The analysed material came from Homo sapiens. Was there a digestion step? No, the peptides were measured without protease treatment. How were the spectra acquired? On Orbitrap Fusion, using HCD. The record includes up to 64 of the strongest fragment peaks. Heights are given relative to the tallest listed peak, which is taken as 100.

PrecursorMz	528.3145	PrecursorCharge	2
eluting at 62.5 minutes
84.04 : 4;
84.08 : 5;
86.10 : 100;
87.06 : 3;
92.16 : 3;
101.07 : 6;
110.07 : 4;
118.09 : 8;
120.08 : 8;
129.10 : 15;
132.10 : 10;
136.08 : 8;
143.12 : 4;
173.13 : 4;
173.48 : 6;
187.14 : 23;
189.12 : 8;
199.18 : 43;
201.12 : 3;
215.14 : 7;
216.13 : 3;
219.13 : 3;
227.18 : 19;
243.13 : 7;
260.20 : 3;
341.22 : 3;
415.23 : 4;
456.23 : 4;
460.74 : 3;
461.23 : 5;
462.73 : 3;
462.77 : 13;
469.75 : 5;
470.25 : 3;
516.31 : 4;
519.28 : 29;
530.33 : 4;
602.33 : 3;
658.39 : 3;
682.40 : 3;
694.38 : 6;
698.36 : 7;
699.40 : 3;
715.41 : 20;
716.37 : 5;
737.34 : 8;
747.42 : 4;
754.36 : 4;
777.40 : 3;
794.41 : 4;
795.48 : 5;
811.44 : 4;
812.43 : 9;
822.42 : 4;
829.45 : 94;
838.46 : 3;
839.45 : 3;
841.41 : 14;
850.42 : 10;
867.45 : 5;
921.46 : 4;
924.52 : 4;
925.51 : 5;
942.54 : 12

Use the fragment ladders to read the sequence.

The neutral mass of the precursor (m/z 528.3145, 2+) is 1054.614 Da.

From the C-terminus, the y series, with water plus one proton (19.018) as its origin:
y1 132.10: +113.08 = L/I
y(n) 530.33: +398.23 = an unassigned stretch
y(n) 658.39: +128.06 = Q
y(n) 715.41: +57.02 = G
y(n) 829.45: +114.04 = N
y(n) 942.54: +113.09 = L/I
From the last y ion to the whole peptide (MH+): 113.08 = L/I

b ladder, starting at 1.007 for a proton, read from the N-terminus:
b2 227.18: +226.17 = tentatively L/I + L/I
b3 341.22: +114.04 = N
b(n) 682.40: +341.18 = an unassigned stretch
b(n) 795.48: +113.08 = L/I
b(n) 924.52: +129.04 = E
From the end of the b ladder to the whole peptide (MH+, less water): 113.09 = L/I

From b 682.40, y 530.33 and the neutral mass: 156.10 = R

The peptide assignment is LLNGQRLEL, for which the calculated mass is 1054.613 Da. The masses do not tell L from I, so that choice is not read from the ladders.

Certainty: 0.99
Peak annotations: immonium E-H2O = 84.04, immonium L/I = 86.10, immonium N = 87.06, immonium Q = 101.07, y1 = 132.10, a2 = 199.18, b2 = 227.18, y2-H2O = 243.13, b3 = 341.22, y7 2+ = 415.23, int NGQR = 456.23, b8 2+ = 462.77, y4 = 530.33, y5 = 658.39, b6 = 682.40, y6 = 715.41, b7 = 795.48, y7-H2O = 811.44, y7-NH3 = 812.43, y7 = 829.45, b8 = 924.52, y8-NH3 = 925.51, y8 = 942.54